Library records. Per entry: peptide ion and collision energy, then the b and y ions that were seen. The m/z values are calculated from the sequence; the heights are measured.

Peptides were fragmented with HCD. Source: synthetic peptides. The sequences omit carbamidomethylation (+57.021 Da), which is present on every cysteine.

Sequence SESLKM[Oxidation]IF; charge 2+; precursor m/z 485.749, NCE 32
166.086   999 (y1)
217.082   822 (b2)
692.328   780 (b6)
754.417   400 (y6)
805.412   333 (b7)
554.301   313 (y4)
545.293   205 (b5)
426.206   133 (y3)
304.114   127 (b3)
417.198   113 (b4)
279.170   84 (y2)
667.385   67 (y5)
346.668   52 (b6++)

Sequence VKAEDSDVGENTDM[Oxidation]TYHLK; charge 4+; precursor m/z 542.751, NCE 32
745.336   999 (b7)
662.796   390 (y11++)
569.763   246 (y9++)
923.429   240 (y7)
397.256   203 (y3)
147.113   193 (y1)
661.367   161 (y5)
260.197   156 (y2)
808.402   140 (y6)
512.742   130 (y8++)
1024.477   124 (y8)
560.319   112 (y4)
228.171   107 (b2)
712.330   77 (y12++)
630.309   76 (b6)
1138.520   69 (y9)
634.285   67 (y10++)
373.172   58 (b7++)
428.250   48 (b4)
844.405   43 (b8)
462.218   40 (y7++)
623.283   39 (b12++)
299.208   34 (b3)
901.426   28 (b9)
404.705   27 (y6++)
315.658   23 (b6++)

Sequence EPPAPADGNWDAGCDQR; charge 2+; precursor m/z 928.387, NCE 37
303.178   999 (y2)
706.294   671 (y6)
1178.464   446 (y10)
1461.581   359 (y13)
821.321   240 (y7)
635.257   195 (y5)
1007.400   177 (y8)
1293.491   160 (y11)
1629.671   132 (y15)
175.119   116 (y1)
731.294   114 (y13++)
1364.528   107 (y12)
227.103   84 (b2)
1121.443   59 (y9)
863.866   54 (y16++)
1532.618   51 (y14)
418.204   50 (y3)
324.155   46 (b3)
578.235   26 (y4)
395.193   21 (b4)

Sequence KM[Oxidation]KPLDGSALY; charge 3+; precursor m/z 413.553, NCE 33
182.081   999 (y1)
404.233   71 (b3)
944.487   62 (b9)
472.747   58 (b9++)
437.229   54 (b8++)
729.396   53 (b6)
276.138   48 (b2)
295.165   46 (y2)
614.369   35 (b5)

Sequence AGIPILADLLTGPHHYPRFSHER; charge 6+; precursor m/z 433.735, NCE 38
614.802   999 (y9++)
175.119   727 (y1)
242.150   678 (b3)
546.273   430 (y8++)
760.369   353 (y12++)
339.203   333 (b4)
810.893   331 (y13++)
464.741   297 (y7++)
507.248   265 (y12+++)
683.332   264 (y10++)
540.931   236 (y13+++)
455.890   227 (y10+++)
452.287   198 (b5)
675.321   148 (y5)
731.858   126 (y11++)

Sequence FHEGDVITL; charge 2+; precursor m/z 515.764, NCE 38
233.150   999 (y2)
285.135   955 (b2)
685.294   917 (b6)
586.226   880 (b5)
132.102   538 (y1)
414.177   383 (b3)
798.378   138 (b7)
471.199   72 (b4)
899.426   14 (b8)
450.217   13 (b8++)

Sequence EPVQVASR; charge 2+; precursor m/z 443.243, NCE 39
560.315   999 (y5)
432.257   827 (y4)
333.188   798 (y3)
175.119   751 (y1)
659.383   550 (y6)
262.151   238 (y2)
624.335   149 (b6)
227.103   126 (b2)

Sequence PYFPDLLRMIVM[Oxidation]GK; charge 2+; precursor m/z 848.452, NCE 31
261.123   999 (b2)
1288.712   545 (y11)
408.192   358 (b3)
718.394   331 (y12++)
644.859   226 (y11++)
351.170   152 (y3)
204.134   120 (y2)
1345.734   114 (b11)
1435.780   100 (y12)
450.238   84 (y4)
799.925   83 (y13++)
1076.632   72 (y9)
1246.665   64 (b10)
963.548   45 (y8)
620.271   41 (b5)
746.888   40 (b12++)
147.113   39 (y1)
850.464   38 (y7)
673.370   34 (b11++)
1002.541   34 (b8)
623.836   31 (b10++)
1191.659   29 (y10)
1133.581   27 (b9)
1492.769   26 (b12)
775.399   21 (b13++)
567.294   20 (b9++)
733.356   18 (b6)

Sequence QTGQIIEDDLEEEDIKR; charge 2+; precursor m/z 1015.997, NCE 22
1390.633   999 (y11)
1503.717   986 (y12)
901.444   796 (y15++)
1146.564   591 (y9)
770.404   567 (b7)
528.278   492 (b5)
1261.591   456 (y10)
175.119   452 (y1)
1031.537   391 (y8)
416.298   375 (y3)
951.968   365 (y16++)
1616.801   351 (y13)
885.431   341 (b8)
415.194   297 (b4)
789.410   265 (y6)
1615.697   264 (b14)
641.362   240 (b6)
918.453   240 (y7)
872.934   223 (y14++)
1242.585   157 (b11)
287.135   156 (b3)
660.367   138 (y5)

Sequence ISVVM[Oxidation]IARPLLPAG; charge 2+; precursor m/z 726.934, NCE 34
244.129   999 (y3)
1209.739   263 (b11)
794.488   246 (y8)
907.572   204 (y9)
1054.608   167 (y10)
201.123   120 (b2)
1096.655   103 (b10)
723.451   95 (y7)
886.518   92 (b8)
300.192   92 (b3)
1153.676   81 (y11)
357.213   63 (y4)
443.763   55 (b8++)
399.260   41 (b4)
546.296   37 (b5)
567.350   29 (y6)
492.289   28 (b9++)
548.831   26 (b10++)
147.076   19 (y2)
1339.777   16 (y13)
983.571   16 (b9)
1252.745   14 (y12)
670.392   9 (y13++)
659.380   9 (b6)
605.373   5 (b11++)

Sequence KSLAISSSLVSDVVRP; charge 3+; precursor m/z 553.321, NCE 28
672.367   999 (y6)
116.071   948 (y1)
887.520   564 (b9)
771.436   546 (y7)
585.336   408 (y5)
771.946   266 (b15++)
774.436   219 (b8)
371.240   206 (y3)
470.309   163 (y4)
272.172   136 (y2)
513.340   97 (b5)
400.255   77 (b4)
721.914   74 (y14++)

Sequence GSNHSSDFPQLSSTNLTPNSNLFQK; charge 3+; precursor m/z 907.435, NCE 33
947.495   999 (y8)
832.322   741 (b8)
1048.542   353 (y9)
685.254   271 (b7)
1057.433   265 (b10)
529.220   226 (b10++)
422.240   225 (y3)
465.191   171 (b9++)
585.762   164 (b11++)
474.251   162 (y8++)
736.399   124 (y6)
396.163   115 (b4)
483.195   113 (b5)
1170.517   107 (b11)
535.324   98 (y4)
147.113   97 (y1)
850.442   93 (y7)
275.171   83 (y2)
1275.669   77 (y11)
1161.626   76 (y10)
629.278   72 (b12++)
836.882   63 (b16++)
649.367   63 (y5)
524.775   55 (y9++)
1376.717   53 (y12)
1257.549   48 (b12)
570.227   46 (b6)
1550.781   35 (y14)
929.375   31 (b9)
1463.749   29 (y13)
416.665   25 (b8++)
1344.582   21 (b13)
145.061   19 (b2)
780.340   19 (b15++)
1559.672   16 (b15)
259.104   13 (b3)
1672.756   13 (b16)
1445.629   12 (b14)
325.187   12 (y5++)